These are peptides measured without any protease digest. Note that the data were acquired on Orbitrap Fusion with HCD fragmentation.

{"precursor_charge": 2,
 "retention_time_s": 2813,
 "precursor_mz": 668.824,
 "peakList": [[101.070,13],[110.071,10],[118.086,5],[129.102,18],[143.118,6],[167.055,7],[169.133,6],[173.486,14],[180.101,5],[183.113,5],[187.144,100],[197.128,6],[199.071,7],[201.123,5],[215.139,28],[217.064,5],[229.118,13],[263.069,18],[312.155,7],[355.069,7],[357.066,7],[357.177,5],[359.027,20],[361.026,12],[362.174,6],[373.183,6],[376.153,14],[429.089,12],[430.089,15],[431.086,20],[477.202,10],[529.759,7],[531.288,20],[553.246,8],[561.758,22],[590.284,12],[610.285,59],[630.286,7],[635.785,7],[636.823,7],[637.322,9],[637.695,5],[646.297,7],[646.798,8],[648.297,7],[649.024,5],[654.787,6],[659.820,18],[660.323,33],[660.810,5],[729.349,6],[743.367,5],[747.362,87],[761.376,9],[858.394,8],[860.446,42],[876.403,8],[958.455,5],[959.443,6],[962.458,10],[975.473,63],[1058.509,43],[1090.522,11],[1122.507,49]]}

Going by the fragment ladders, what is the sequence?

The neutral mass of the precursor (m/z 668.824, 2+) is 1335.633 Da.

The y ladder begins at 19.018 (water plus a proton) and is read from the C-terminus:
y1 118.086: +99.068 = V
y? 531.288: +413.202 = an unread stretch
y? 660.323: +129.035 = E
y? 747.362: +87.039 = S
y? 860.446: +113.084 = L/I
y? 975.473: +115.027 = D
y? 1122.507: +147.034 = M(+15.99)
From the last y ion to the intact peptide (MH+): 214.13 = a gap (could be L/I + T, in either order)

b series, N-terminal residue first, counted from a proton (1.007):
b2 215.139: +214.132 = a gap (could be L/I + T, in either order)
b3 362.174: +147.035 = M(+15.99)
b4 477.202: +115.028 = D
b5 590.284: +113.082 = L/I
b? 962.458: +372.174 = perhaps W + W
b? 1090.522: +128.064 = Q
Subtract the last b ion from the whole peptide (MH+, less water): 228.11 = a gap (could be D + L/I, or E + V, or M + P, in either order)

Across the two ladders, b 962.458 to the complement of y 531.288: 156.10 = R
Across the two ladders, b 1090.522 to the complement of y 118.086: 129.04 = E

That gives <214.132>M[Oxidation]DLSERQEV; these steps do not settle the rest. L stands for leucine or isoleucine, which have the same mass.

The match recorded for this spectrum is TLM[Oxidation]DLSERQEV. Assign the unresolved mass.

The gap of 214.132 is TL, calculated 214.132.
Whole peptide: calculated 1335.634 Da, measured 1335.633.

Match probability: 0.99
What each peak is: a2 187.144 | y6 747.362 | y8 975.473 | b10²⁺ 610.285 | y9 1122.507 | y9-CH4SO 1058.509 | y7 860.446 | y5 660.323 | b2 215.139 | y9²⁺ 561.758 | y4 531.288 | internal-M[Oxidation]D 263.069 | precursor-H2O²⁺ 659.820 | internal-LM[Oxidation]D 376.153 | y2-H2O 229.118 | Q immonium 101.070 | b5 590.284 | b9 1090.522 | b8 962.458 | b4 477.202 | precursor-CH4SO²⁺ isotope 637.322 | y9-NH3²⁺ 553.246 | precursor-CH4SO²⁺ 636.823 | y9-CH4SO²⁺ 529.759 | internal-SER 373.183 | y6-H2O 729.349 | b3 362.174 | b2-H2O 197.128 | y1 118.086 | y3-H2O 357.177 | y8-NH3 958.455 | internal-LS 201.123 | internal-LS-H2O 183.113